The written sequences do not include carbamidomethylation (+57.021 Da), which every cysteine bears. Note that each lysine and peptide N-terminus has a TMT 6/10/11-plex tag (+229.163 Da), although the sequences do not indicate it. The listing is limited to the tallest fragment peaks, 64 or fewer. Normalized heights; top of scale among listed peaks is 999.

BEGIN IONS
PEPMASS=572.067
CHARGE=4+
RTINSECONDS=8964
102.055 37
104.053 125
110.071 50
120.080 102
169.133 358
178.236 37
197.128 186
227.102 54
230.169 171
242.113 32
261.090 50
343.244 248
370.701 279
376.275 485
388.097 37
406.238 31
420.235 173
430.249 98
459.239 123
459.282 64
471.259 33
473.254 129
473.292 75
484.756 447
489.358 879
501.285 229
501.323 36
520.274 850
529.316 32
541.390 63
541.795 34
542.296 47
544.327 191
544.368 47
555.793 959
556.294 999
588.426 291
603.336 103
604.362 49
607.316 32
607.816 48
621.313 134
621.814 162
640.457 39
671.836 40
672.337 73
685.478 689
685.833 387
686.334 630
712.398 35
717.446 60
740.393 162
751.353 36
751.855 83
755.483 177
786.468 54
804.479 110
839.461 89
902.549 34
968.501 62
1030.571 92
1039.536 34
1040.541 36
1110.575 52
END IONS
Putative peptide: IMEHVEAAMEMVPVLK
Probability correct: 0.99
Formula: C96[13C]8H175N21[15N]2O27S3; Calculated monoisotopic mass: 2284.2399 Da; Share of listed intensity explained: 79%; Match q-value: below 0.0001; Organism: Felis catus
Peaks accounted for: b8²⁺ iso1 556.294 | b8²⁺ 555.793 | y2 489.358 | b7²⁺ 520.274 | y4 685.478 | b10²⁺ iso1 686.334 | y1 376.275 | b6²⁺ 484.756 | b10²⁺ 685.833 | internal VP-CO 169.133 | y3 588.426 | b4²⁺ 370.701 | y4²⁺ 343.244 | internal VP 197.128 | b5²⁺ 420.235 | cleaved tag 230.169 | b4 740.393 | b9²⁺ iso1 621.814 | b9²⁺ 621.313 | Imm-M 104.053 | b3 603.336 | b5 839.461 | b6 968.501 | b8 1110.575 | internal ME 261.090 | Imm-H 110.071 | Imm-E 102.055 | b7 iso1 1040.541 | b11²⁺ 751.353 | a4 712.398 | b7 1039.536

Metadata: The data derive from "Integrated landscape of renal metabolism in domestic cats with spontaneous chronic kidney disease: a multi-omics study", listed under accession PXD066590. The sample under study is from Felis catus. Recorded for this sample: material: kidney cortex. The digesting enzyme was trypsin. The mass spectrometer was Orbitrap Fusion Lumos.